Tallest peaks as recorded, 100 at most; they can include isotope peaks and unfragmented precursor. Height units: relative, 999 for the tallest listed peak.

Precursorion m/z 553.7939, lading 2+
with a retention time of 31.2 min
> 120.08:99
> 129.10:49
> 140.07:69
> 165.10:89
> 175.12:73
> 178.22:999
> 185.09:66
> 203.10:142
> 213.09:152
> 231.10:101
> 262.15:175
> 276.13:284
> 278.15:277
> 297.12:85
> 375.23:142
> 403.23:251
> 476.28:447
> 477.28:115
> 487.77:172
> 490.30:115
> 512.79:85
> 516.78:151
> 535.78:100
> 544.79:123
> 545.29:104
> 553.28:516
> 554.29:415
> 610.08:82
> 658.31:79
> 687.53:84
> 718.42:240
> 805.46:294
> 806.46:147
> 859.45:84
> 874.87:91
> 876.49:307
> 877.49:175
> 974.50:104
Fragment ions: [(175.12, "y1"), (203.10, "a2"), (213.09, "b2-H2O"), (231.10, "b2"), (262.15, "y2"), (375.23, "y3"), (403.23, "y6++"), (476.28, "y4"), (477.28, "y4 M+1"), (544.79, "prec-H2O++"), (545.29, "prec-H2O++ M+1"), (718.42, "y5"), (805.46, "y6"), (806.46, "y6 M+1"), (859.45, "y7-NH3"), (876.49, "y7"), (877.49, "y7 M+1")]
Peptide matches:
1. ETASK(gg)TLSR [99%]
PTMs: a diglycine remnant of ubiquitin on K5 | Formula: C44H79N15O18 | Calculated monoisotopic mass: 1105.5728 Da | Precursor error: +0.4 ppm | Matched intensity: 43% | Backbone bonds with an ion: 7 of 8 | Source protein: E3 ubiquitin-protein ligase RNF213 (RNF213, Q63HN8) | Organism: Homo sapiens | Precursor neutral mass: 1105.573 Da

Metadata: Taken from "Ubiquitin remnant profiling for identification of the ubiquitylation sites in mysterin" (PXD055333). Sample: Homo sapiens. Conditions of this sample: strain: HEK293T; material: cells; genotype: mysterin RING finger and ATPase mutant (H4014N/K2426A/K2775A) overexpression; extract: K-ε-GG ubiquitin remnant peptide enrichment. Proteins were cut into peptides with trypsin. Acquisition details: instrument Orbitrap Fusion Lumos, fragmentation HCD.